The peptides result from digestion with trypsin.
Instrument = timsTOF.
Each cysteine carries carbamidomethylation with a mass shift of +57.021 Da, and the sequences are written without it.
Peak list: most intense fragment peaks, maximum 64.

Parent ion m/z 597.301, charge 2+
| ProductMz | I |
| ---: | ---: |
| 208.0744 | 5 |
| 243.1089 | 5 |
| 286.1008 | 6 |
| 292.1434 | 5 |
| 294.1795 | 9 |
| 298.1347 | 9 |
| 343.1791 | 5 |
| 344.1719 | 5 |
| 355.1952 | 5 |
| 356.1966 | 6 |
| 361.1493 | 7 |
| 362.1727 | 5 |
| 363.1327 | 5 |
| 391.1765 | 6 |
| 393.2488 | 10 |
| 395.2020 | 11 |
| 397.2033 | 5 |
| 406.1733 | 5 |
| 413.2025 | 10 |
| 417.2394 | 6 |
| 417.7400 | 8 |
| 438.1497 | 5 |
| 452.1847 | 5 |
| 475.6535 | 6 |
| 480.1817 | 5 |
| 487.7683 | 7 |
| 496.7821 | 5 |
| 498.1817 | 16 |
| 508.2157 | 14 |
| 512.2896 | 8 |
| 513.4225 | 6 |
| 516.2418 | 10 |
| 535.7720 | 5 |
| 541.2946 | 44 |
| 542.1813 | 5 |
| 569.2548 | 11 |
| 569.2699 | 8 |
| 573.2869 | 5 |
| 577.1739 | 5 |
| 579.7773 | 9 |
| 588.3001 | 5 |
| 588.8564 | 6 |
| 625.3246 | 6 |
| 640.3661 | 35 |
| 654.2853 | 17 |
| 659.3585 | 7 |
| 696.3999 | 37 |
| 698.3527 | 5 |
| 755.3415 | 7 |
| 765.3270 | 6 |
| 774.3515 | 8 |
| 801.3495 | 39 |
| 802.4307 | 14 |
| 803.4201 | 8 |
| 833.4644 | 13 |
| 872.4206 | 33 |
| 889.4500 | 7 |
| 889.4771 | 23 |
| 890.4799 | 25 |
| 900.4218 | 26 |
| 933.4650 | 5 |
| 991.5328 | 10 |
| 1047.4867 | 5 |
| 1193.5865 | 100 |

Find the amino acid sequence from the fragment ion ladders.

The 2+ precursor ion, m/z 597.301, has neutral mass 1192.587 Da.

For the y series, read from the C-terminus and start from water plus a proton (19.018):
y2 294.1795: +275.1617 = a gap (could be F + K, in either order)
y3 393.2488: +99.0693 = V
y(n) 696.3999: +303.1511 = a gap (could be F + R, or M(+15.99) + R, in either order)
y(n) 833.4644: +137.0645 = H
y(n) 890.4799: +57.0155 = G
y(n) 991.5328: +101.0529 = T
The gap from the last y ion to the whole peptide (MH+) is 202.06, which corresponds to a gap (could be A + M, or D + S, in either order)

b ions: N-terminus first, starting mass one proton (1.007):
b(n) 654.2853: +653.2780 = an unassigned stretch
b(n) 801.3495: +147.0642 = F
b(n) 900.4218: +99.0723 = V
b(n) 1047.4867: +147.0649 = F
Last b ion to MH+ minus water: 128.10 = K

From b 654.2853, y 696.3999 and the neutral mass: 156.08 = a gap (could be R, or G + V, in either order)

Partial sequence: <202.06>TGH<156.08>FVFK.

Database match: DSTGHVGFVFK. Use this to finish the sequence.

202.06: DS, 202.059 by calculation
156.08: VG, 156.090 by calculation
The peptide's calculated mass is 1192.588 Da.

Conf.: 0.99
Interpreted peaks: 294.1795 [y2] | 393.2488 [y3] | 696.3999 [y6] | 833.4644 [y7] | 417.2394 [y7²⁺] | 890.4799 [y8] | 991.5328 [y9] | 654.2853 [b7] | 801.3495 [b8] | 900.4218 [b9] | 1047.4867 [b10] | 286.1008 [b3-H2O] | 480.1817 [b5-H2O] | 872.4206 [a9] | 588.3001 [precursor-H2O²⁺] | 1193.5865 [precursor] | 395.2020 [int TGHV]